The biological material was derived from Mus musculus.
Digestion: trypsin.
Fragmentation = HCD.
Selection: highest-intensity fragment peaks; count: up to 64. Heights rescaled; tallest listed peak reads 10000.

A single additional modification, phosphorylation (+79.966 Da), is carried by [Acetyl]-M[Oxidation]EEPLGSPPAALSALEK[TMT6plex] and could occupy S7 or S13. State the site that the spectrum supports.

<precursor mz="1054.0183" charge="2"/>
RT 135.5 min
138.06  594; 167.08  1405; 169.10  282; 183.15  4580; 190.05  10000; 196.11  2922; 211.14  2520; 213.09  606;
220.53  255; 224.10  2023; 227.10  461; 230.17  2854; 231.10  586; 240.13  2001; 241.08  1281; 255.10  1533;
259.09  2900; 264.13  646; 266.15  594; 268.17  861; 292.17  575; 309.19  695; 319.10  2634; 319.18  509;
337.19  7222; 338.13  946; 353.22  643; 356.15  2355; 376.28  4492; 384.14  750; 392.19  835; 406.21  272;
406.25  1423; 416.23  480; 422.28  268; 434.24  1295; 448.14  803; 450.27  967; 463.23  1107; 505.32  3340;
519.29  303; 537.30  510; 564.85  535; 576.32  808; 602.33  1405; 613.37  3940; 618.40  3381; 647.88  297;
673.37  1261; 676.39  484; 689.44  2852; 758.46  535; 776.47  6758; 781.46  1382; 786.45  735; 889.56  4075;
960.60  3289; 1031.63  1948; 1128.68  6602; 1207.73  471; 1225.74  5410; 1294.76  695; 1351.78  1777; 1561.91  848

[Acetyl]-M[Oxidation]EEPLGS[Phospho]PPAALSALEK[TMT6plex], modified at S7. Checked against y5 at 776.47, y9 at 1128.68 and y10 at 1225.74: S7 fits, no fit for S13.

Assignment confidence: 99%
Annotation:
b1	190.05
internal PPAA	337.19
y5	776.47
y9	1128.68
y10	1225.74
internal PL-CO	183.15
y1	376.28
y6	889.56
y10²⁺	613.37
y3	618.40
y2	505.32
y7	960.60
internal EE	259.09
intact tag	230.17
y4	689.44
b2	319.10
internal PL	211.14
internal EEP	356.15
internal PAA	240.13
y8	1031.63
y12-H3PO4	1351.78
b2-CH4SO	255.10
y14-H3PO4²⁺	781.46
internal EE-H2O	241.08
internal PPAAL	450.27
internal EEP-H2O	338.13
internal PLG	268.17
y14-H3PO4	1561.91
b3	448.14
b3-CH4SO	384.14
y11-H3PO4	1294.76
internal PAAL	353.22
internal PPA	266.15
internal EE-CO	231.10
y5-H2O	758.46
y9²⁺	564.85
internal PPAALS	537.30
y12-H3PO4²⁺	676.39
y10-H2O	1207.73
internal EP	227.10
y11-H3PO4²⁺	647.88
internal PA	169.10